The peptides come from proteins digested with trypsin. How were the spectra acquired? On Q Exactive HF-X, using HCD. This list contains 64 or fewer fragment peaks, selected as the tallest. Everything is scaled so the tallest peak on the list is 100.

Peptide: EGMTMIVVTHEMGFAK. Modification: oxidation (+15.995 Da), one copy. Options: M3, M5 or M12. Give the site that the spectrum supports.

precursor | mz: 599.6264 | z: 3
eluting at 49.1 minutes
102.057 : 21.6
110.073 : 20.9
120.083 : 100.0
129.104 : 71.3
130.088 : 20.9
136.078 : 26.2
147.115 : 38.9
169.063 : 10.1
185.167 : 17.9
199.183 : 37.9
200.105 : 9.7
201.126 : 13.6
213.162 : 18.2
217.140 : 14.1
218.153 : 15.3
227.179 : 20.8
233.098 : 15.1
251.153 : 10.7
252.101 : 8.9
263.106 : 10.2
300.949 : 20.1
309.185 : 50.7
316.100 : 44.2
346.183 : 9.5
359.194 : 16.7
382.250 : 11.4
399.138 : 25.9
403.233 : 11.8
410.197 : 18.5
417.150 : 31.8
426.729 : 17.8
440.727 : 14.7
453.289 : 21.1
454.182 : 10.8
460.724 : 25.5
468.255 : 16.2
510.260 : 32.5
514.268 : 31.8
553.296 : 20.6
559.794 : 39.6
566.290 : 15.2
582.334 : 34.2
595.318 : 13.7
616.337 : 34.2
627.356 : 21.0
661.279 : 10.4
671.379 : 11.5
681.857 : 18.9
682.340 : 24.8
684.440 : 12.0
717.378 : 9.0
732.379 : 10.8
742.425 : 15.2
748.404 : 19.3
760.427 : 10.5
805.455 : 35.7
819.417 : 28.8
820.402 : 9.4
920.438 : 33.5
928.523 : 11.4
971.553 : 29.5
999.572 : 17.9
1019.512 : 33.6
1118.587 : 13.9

y12++ at 681.857 and y13++ at 732.379 can be explained by M3 but not by M5. Modification at M3 explains y10++ at 559.794, y11++ at 616.337 and y9+ at 1019.512; modification at M12 does not. It is on M3, making the peptide EGM[Oxidation]TMIVVTHEMGFAK.

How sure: 99%
Ion assignments:
y1+: 147.115
y2+: 218.153
y6+: 682.340
y7++: 410.197
y8+: 920.438
y8++: 460.724
y9+: 1019.512
y9++: 510.260
y10+: 1118.587
y10++: 559.794
y11++: 616.337
y12++: 681.857
y13++: 732.379
y1-H2O+: 129.104
y1-NH3+: 130.088
y2-NH3+: 201.126
b2-H2O+: 169.063
b3-H2O+: 316.100
b4-H2O+: 417.150
b6-H2O+: 661.279
a1+: 102.057
internal IV-CO: 185.167
internal IV: 213.162
internal TM: 233.098
internal TMI: 346.183
Imm-H: 110.073
Imm-F: 120.083